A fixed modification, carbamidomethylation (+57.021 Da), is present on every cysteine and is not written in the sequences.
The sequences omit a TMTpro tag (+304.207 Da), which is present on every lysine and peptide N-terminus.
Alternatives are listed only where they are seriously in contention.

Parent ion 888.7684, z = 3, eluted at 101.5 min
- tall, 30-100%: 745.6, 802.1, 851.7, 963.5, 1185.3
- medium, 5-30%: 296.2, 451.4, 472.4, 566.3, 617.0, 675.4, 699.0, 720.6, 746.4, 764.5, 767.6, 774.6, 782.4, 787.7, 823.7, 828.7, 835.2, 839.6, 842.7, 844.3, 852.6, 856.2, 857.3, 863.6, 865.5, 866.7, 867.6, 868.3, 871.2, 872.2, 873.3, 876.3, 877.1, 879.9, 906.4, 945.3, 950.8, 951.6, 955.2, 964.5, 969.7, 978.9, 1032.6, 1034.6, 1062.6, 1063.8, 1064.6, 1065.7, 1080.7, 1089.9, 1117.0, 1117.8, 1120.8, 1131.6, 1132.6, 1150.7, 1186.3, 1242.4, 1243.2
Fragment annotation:
ion	m/z
y2+	296.2
y5+	675.4
y7+	906.4
y8+	963.5
y9+	1062.6
y13++	767.6
b7+	1032.6
b8+	1131.6
b11++	745.6
b12++	802.1
b13++	851.7
b18++	1120.8
b19++	1185.3
b20++	1242.4
y8+ M+1	964.5
b8+ M+1	1132.6
Best candidate: QLGDNEAVTQEIVGCAHLENY
Reliability: 0.99
Lower-ranked matches: n/a
Mods: only the fixed ones
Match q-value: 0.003
Protein: Vacuolar protein sorting-associated protein VTA1 homolog (Vta1, A6JP73)
Taxon: Rattus norvegicus
Specificity: one end was not made by the enzyme
Stretches of unproven order: Q1-A7, T9-E11, C15-A16, H17-L18

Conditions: The sample was obtained from Rattus norvegicus. Conditions of this sample: material: neurointermediate lobe of pituitary; strain: Sprague Dawley; fraction: 12. Proteins were proteolysed with trypsin. For these measurements the instrument was Orbitrap Fusion Lumos and fragmentation was done by CID. Fragment tolerance: 0.5 m/z.